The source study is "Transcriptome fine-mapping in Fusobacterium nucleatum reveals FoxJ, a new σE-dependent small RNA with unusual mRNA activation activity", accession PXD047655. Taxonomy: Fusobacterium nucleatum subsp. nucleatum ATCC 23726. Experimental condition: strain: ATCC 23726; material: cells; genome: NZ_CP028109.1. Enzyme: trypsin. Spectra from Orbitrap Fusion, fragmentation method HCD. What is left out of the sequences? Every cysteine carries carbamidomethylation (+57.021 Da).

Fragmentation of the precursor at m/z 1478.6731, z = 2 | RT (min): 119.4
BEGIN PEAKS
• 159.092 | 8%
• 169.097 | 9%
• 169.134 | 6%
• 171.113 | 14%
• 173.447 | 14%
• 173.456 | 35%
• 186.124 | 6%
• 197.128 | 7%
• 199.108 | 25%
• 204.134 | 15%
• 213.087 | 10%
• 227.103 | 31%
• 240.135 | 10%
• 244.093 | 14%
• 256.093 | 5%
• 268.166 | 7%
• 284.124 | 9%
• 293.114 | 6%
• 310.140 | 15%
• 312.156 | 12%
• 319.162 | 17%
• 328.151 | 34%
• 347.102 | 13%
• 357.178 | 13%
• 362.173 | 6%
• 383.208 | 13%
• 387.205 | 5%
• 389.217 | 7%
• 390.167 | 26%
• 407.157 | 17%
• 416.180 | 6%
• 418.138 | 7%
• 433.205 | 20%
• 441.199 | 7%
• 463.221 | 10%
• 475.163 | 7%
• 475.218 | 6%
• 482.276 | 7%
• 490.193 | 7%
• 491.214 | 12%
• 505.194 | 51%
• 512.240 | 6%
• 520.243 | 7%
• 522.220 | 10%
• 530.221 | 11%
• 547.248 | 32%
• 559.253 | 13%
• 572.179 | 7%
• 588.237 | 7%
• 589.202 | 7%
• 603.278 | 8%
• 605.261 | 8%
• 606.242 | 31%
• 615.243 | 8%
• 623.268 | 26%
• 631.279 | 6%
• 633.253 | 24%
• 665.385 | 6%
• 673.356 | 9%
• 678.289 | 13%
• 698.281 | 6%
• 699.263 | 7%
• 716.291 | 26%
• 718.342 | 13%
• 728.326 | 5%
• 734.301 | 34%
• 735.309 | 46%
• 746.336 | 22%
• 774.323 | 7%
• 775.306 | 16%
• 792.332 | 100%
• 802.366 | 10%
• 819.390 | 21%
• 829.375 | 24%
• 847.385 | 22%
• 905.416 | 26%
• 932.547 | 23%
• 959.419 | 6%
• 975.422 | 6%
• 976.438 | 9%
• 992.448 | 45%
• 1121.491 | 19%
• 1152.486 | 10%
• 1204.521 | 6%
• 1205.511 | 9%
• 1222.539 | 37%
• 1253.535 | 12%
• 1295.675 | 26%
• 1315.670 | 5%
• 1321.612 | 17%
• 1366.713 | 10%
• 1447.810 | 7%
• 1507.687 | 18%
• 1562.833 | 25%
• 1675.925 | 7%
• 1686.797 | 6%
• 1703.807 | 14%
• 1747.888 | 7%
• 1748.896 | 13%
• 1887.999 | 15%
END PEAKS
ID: TPEYDQLFSGDPVWVTESIGGMNNDGK
Match confidence: firm
Formula: C129H190N32O46S
Monoisotopic mass: 2955.3233 Da
Mass error: +2.8 ppm
Cleavages seen: 20 of 26
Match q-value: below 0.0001
Source protein: Formate acetyltransferase (pflB, D5RDZ7)
Position in protein: 308-334
What each peak is: imm W at 159.09, int. PV-CO at 169.13, a2 at 171.11, y2-H2O at 186.12, int. PV at 197.13, b2 at 199.11, y2 at 204.13, int. DP at 213.09, int. PE at 227.10, int. DQ at 244.09, int. EY at 293.11, b3-H2O at 310.14, int. DPV at 312.16, y3 at 319.16, b3 at 328.15, int. DQL at 357.18, int. PVW at 383.21, int. WVT at 387.21, int. QLF at 389.22, int. PEY at 390.17, int. YDQ at 407.16, y4-NH3 at 416.18, y4 at 433.21, a4 at 463.22, int. MNND at 475.16, int. PVWV at 482.28, b4 at 491.21, int. PEYD at 505.19, int. YDQL at 520.24, y5-NH3 at 530.22, y5 at 547.25, b5-H2O at 588.24, b5 at 606.24, int. PEYDQ at 633.25, y6 at 678.29, b6-H2O at 716.29, b6 at 734.30, y7 at 735.31, int. PEYDQL at 746.34, y8-H2O at 774.32, y8-NH3 at 775.31, y8 at 792.33, a7 at 819.39, b7-H2O at 829.38, b7 at 847.39, y9 at 905.42, y10-NH3 at 975.42, b8-H2O at 976.44, y10 at 992.45, y11 at 1121.49, y12-H2O at 1204.52, y12-NH3 at 1205.51, y12 at 1222.54, b11 at 1253.54, y13 at 1321.61, y14 at 1507.69, y16 at 1703.81
Probably co-isolated: GFDPAAPDVEAPDLPVAPTFNIQLGSYR/2 at m/z 1479.24, with b6 at 559.25, y11 at 1295.68, y12 at 1366.71, y14 at 1562.83, y15 at 1675.93, y17 at 1888.00